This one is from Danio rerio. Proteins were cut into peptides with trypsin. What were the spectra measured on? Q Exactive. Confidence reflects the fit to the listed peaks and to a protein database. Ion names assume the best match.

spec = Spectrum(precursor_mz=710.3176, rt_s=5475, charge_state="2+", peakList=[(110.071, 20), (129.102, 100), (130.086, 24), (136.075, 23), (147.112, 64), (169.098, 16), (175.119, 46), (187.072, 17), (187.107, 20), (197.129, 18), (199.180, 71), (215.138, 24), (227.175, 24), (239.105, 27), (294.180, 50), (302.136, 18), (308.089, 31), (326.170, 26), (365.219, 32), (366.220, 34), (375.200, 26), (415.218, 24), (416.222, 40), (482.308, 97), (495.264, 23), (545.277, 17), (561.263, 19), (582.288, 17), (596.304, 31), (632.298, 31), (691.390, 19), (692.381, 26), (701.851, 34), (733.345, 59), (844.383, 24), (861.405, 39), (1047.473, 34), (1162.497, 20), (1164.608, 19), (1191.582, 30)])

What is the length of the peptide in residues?
14 amino acid residues.

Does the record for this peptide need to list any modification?
Negative.

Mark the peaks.
175.119 is y(1), 375.200 is y(3), 561.263 is y(5), 632.298 is y(6), 733.345 is y(7), 861.405 is y(8), 1047.473 is y(10), 1162.497 is y(11), 187.107 is b(2), 844.383 is y(8)-NH3, 169.098 is b(2)-H2O

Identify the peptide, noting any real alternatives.
VSADGEQTAADAER
How sure: 90%

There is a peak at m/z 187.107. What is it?
The peak at m/z 187.107 is assigned to b(2), which represents the first 2 residues (VS), charge 1+.

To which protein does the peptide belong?
Laminin subunit alpha-2 isoform X1 (lama2, A0AC58I1T2), residues 1721 to 1734.

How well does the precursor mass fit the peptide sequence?
Expected m/z 710.3210; deviation -4.7 ppm.